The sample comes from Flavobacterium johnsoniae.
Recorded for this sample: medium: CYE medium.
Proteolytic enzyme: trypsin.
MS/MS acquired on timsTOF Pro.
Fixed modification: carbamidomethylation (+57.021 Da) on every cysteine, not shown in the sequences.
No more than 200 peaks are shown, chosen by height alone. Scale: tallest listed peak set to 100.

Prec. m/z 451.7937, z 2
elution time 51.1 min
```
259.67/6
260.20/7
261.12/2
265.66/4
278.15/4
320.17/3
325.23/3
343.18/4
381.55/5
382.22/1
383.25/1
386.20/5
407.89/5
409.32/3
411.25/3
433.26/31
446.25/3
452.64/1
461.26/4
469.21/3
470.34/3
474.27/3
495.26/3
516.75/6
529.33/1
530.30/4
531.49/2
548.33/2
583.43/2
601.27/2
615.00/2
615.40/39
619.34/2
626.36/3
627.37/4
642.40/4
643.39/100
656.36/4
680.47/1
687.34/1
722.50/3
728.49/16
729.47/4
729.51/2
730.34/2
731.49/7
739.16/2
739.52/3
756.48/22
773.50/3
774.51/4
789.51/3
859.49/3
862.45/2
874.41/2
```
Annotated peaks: 260.20 y2 +IK, 470.34 y4 +PL, 583.43 y5 +I, 739.52 y6 +R, 320.17 b2 +YR, 433.26 b3 +I, 530.30 b4 +P, 265.66 b4 2+, 643.39 b5 +L, 756.48 b6 +I, 722.50 y6-NH3, 626.36 b5-NH3, 615.40 a5, 728.49 a6
First choice: YRIPLIK [50%] or YRIPLLK [50%]
Mass alone cannot separate the I and L versions.
Measured neutral mass: 901.573 Da